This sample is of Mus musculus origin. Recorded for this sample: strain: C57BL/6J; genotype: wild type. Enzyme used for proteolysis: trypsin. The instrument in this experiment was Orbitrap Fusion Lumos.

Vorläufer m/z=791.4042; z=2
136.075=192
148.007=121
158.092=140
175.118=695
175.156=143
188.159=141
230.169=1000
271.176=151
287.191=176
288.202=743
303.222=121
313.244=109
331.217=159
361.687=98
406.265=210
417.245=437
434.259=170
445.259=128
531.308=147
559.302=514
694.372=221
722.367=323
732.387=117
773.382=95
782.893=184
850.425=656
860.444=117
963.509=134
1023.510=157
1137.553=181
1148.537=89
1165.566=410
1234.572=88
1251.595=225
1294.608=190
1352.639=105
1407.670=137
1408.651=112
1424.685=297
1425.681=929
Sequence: (+229.16)-TNNYQLSDELR 99%
Modified residues: a TMT 6/10/11-plex tag on the N-terminus
Calculated mass: 1580.7997 Da
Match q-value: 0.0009
Source protein: GRIP1-associated protein 1 (Gripap1, Q8VD04)
Location: 22-32
Taxon: Mus musculus
Residues the ladder does not order: S7-D8
Fragment assignments:
- 136.075: immonium Y
- 158.092: y1-NH3
- 175.118: y1
- 230.169: whole tag
- 271.176: y2-NH3
- 288.202: y2
- 303.222: a1
- 331.217: b1
- 417.245: y3
- 445.259: b2
- 531.308: a3
- 559.302: b3
- 694.372: a4
- 722.367: b4
- 732.387: y6
- 782.893: prec-NH3^2
- 850.425: b5
- 860.444: y7
- 963.509: b6
- 1023.510: y8
- 1137.553: y9
- 1148.537: b8-NH3
- 1165.566: b8
- 1234.572: y10-NH3
- 1251.595: y10
- 1294.608: b9